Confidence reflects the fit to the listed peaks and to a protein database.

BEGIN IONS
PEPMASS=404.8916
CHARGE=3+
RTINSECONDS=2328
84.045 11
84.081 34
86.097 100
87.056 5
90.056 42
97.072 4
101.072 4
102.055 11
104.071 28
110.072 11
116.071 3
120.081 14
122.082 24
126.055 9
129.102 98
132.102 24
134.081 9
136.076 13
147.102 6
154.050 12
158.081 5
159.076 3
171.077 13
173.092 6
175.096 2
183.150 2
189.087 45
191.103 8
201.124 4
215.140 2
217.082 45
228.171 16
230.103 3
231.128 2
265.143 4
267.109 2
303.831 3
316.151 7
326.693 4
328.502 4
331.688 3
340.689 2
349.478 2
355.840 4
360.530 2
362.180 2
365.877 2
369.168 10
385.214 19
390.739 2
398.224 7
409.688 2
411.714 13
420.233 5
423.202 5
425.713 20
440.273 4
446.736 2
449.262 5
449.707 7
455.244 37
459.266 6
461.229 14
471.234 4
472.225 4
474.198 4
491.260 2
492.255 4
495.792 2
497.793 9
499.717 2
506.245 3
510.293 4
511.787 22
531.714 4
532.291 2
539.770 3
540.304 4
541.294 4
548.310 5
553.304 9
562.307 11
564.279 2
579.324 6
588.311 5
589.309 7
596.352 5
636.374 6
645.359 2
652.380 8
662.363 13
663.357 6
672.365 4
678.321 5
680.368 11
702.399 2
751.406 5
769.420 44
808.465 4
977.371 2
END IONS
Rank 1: SEVKPPRDITA
Probability: 0.99
Modified residues: none | Monoisotopic mass: 1211.6510 Da | Matched intensity: 46% | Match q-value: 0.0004 | Measured neutral mass: 1211.653 Da
Ion assignments:
immonium E-H2O 84.045
immonium K-NH3 84.081
immonium L/I 86.097
y1 90.056
immonium E 102.055
y2-H2O 173.092
a2 189.087
y2 191.103
b2 217.082
b3 316.151
y7²⁺ 385.214
b8-NH3²⁺ 446.736
y8²⁺ 449.262
b8²⁺ 455.244
b9²⁺ 511.787
b5 541.294
b10-H2O²⁺ 553.304
b10²⁺ 562.307
int. PPRDI 579.324
y6 672.365
int. PPRDIT 680.368
y7-H2O 751.406
y7 769.420

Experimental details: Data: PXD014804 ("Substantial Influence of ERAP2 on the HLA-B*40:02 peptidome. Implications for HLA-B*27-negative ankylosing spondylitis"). Taxon: Homo sapiens. Experimental condition: strain: HMy2.C1R transfected with HLA-B*40:02; material: B lymphoblastoid cells; extract: HLA class I-bound peptides (W6/32 immunoaffinity, acid elution). The analysis was done without digesting the sample with a protease. Fragmentation by HCD; spectra measured on Q Exactive.